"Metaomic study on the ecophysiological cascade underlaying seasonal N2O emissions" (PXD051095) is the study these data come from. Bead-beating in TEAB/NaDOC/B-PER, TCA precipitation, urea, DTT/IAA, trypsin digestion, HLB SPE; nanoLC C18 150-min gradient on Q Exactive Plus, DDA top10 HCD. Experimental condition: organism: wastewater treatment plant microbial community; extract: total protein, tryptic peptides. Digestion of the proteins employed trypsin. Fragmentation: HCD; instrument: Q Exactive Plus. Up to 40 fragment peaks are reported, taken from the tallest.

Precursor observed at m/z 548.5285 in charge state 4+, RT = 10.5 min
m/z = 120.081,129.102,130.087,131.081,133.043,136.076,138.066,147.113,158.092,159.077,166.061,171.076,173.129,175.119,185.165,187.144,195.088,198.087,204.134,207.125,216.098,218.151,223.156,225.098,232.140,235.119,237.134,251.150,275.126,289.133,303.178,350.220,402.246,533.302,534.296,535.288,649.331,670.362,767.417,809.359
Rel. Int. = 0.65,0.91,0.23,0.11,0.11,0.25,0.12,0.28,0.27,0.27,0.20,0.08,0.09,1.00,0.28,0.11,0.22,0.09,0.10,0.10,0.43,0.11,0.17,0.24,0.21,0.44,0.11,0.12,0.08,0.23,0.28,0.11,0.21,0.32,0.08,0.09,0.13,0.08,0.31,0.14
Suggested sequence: LVHGGSEVFHSHHPHSGTIR
Assignment confidence: 90%
Competing matches: -
Molecular formula: C96H143N33O27
Monoisotopic mass: 2190.0831 Da
Precursor error: +0.8 ppm
Intensity explained: 32%
Protein match: Plastocyanin-like domain-containing protein (NIDE3937, D8P7X5)
Order not fixed by the main ion series: L1-H3, G4-H13, S16-I19
Peak labels: 120.081 imm F, 158.092 y1-NH3, 175.119 y1, 185.165 a2, 350.220 b3, 533.302 y5, 670.362 y6, 767.417 y7